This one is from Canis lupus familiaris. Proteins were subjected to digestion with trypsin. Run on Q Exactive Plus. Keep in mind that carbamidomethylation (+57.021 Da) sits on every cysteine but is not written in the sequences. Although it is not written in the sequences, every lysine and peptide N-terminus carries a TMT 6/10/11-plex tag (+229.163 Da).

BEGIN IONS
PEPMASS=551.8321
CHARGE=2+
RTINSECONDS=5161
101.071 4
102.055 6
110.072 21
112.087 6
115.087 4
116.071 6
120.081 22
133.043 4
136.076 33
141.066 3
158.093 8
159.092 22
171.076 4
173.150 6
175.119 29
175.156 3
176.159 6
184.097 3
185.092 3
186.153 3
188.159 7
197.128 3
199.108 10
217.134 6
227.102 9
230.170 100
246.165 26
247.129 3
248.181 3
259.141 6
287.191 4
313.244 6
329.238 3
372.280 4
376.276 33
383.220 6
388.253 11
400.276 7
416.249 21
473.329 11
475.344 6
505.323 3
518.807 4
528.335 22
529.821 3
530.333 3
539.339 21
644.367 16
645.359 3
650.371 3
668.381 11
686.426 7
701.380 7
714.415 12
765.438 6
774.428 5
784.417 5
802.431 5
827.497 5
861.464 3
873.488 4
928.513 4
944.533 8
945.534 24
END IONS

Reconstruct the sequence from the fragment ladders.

Precursor record: m/z 551.8321 | charge 2+ | neutral mass 1101.650 Da.

b series, reading in from the N-terminus, initial value a proton (1.007):
b1 287.191: +286.184 = G with the terminal +229.16
b2 400.276: +113.085 = L/I
b3 528.335: +128.059 = Q
b4 714.415: +186.080 = W
b5 827.497: +113.082 = L/I
(MH+ - H2O) less the final b ion: 257.15 = a gap (could be R + T, in either order)

What the steps support is GLQWL(257.15 Da); they leave the rest open. Leu and Ile weigh the same, so both are written L.

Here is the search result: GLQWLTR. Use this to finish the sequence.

- TR: calculated 257.149, observed 257.15
Total: 1101.650 Da calculated, 1101.650 Da from the precursor.

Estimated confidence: firm
Peak annotations:
175.119: y1
287.191: b1
400.276: b2
528.335: b3
714.415: b4
827.497: b5
158.093: y1-NH3
259.141: y2-NH3
372.280: a2
101.071: Q immonium
112.087: R-NH3 immonium
159.092: W immonium
230.170: intact tag